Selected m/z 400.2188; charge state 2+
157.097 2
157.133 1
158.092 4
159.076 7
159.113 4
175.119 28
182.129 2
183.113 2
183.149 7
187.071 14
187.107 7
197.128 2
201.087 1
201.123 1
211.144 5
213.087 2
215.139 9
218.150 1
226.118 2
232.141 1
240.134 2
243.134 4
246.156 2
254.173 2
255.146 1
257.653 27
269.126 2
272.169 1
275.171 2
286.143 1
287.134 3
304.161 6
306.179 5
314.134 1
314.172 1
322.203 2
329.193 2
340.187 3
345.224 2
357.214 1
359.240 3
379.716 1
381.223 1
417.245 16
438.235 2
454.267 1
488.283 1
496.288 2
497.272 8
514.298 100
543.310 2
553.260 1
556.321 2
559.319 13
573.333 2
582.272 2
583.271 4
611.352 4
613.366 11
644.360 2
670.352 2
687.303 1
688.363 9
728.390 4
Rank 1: ADVPLER
Confidence: very high, 99%
Close rivals: none found
Monoisotopic mass: 798.4236 Da | Bonds covered: 6 of 6 | Protein: 3-deoxy-D-manno-octulosonic acid transferase (kdtA, Q5LPP8) | Residues: 37-43 | Organism: Ruegeria pomeroyi
Assignments:
- 158.092: y1-NH3
- 159.076: a2
- 175.119: y1
- 183.149: internal-PL-CO
- 187.071: b2
- 197.128: internal-VP
- 211.144: internal-PL
- 215.139: internal-LE-CO
- 243.134: internal-LE
- 257.653: y4++
- 286.143: b3
- 287.134: y2-NH3
- 304.161: y2
- 340.187: internal-PLE
- 417.245: y3
- 496.288: y4-H2O
- 497.272: y4-NH3
- 514.298: y4
- 613.366: y5
- 728.390: y6

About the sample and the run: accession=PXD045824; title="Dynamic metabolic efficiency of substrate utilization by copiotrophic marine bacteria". Organisms in this study: Alteromonas macleodii and Ruegeria pomeroyi DSS-3. Recorded for this sample: strain: DSS-3; material: cells; medium: acetate. Proteins were subjected to digestion with trypsin. Data acquired on Orbitrap Fusion.